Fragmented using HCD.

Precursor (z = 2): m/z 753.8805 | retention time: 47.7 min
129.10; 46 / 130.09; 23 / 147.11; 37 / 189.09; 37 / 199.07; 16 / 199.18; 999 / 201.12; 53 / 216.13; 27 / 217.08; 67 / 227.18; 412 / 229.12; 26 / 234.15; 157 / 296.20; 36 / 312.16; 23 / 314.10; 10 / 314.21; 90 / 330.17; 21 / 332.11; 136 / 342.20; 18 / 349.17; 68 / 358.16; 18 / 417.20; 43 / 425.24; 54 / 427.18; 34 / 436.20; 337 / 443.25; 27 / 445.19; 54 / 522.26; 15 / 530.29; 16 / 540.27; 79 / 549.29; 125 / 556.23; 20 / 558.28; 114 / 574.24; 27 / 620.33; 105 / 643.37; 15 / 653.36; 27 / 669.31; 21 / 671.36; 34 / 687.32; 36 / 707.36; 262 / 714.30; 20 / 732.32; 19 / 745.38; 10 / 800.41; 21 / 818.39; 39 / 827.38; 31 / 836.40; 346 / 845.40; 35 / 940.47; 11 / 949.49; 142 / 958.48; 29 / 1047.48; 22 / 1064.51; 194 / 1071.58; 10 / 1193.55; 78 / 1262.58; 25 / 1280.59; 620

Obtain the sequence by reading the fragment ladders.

Neutral precursor mass: 1505.746 Da, from m/z 753.8805 at charge 2+.

y series (read from the C-terminus; start 19.018, water plus a proton):
y1 147.11: +128.09 = K
y2 234.15: +87.04 = S
y3 349.17: +115.02 = D
y4 436.20: +87.03 = S
y5 549.29: +113.09 = L/I
y6 620.33: +71.04 = A
y7 707.36: +87.03 = S
y8 836.40: +129.04 = E
y9 949.49: +113.09 = L/I
y10 1064.51: +115.02 = D
y11 1193.55: +129.04 = E
y12 1280.59: +87.04 = S
From the last y ion up to MH+: 226.16 = possibly L/I + L/I

b ladder, read from the N-terminal end, beginning with a proton (1.007):
b2 227.18: +226.17 = possibly L/I + L/I
b3 314.21: +87.03 = S
b4 443.25: +129.04 = E
b5 558.28: +115.03 = D
b6 671.36: +113.08 = L/I
b7 800.41: +129.05 = E
b9 958.48: +158.07 = a gap, perhaps A + S, or G + T

Putting the steps together: (226.17 Da)SEDLESALSDSK. This is not a full sequence. Any L could be I.

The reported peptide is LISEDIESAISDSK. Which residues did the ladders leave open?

Gap 226.17 -> LI (226.168)
The peptide's calculated mass is 1505.746 Da.

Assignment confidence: secure
Annotation: a(2) = 199.18, y(12) = 1280.59, b(2) = 227.18, y(8) = 836.40, y(4) = 436.20, y(7) = 707.36, y(10) = 1064.51, y(2) = 234.15, y(9) = 949.49, int SED = 332.11, y(5) = 549.29, b(5) = 558.28, y(6) = 620.33, b(3) = 314.21, b(5)-H2O = 540.27, y(11) = 1193.55, y(3) = 349.17, int SE = 217.08, b(4)-H2O = 425.24, int ISED = 445.19, int IS = 201.12, y(1)-H2O = 129.10, y(8)-H2O = 818.39, int SE-CO = 189.09, y(1) = 147.11, b(3)-H2O = 296.20, b(6) = 671.36, b(9) = 958.48, b(6)-H2O = 653.36, y(2)-H2O = 216.13, b(4) = 443.25, int DI = 229.12, y(12)-H2O = 1262.58, int ISE-H2O = 312.16, y(1)-NH3 = 130.09, y(10)-NH3 = 1047.48, b(7) = 800.41, int ISE = 330.17, int EDI = 358.16, a(5) = 530.29, int SE-H2O = 199.07, a(6) = 643.37, b(9)-H2O = 940.47, int SED-H2O = 314.10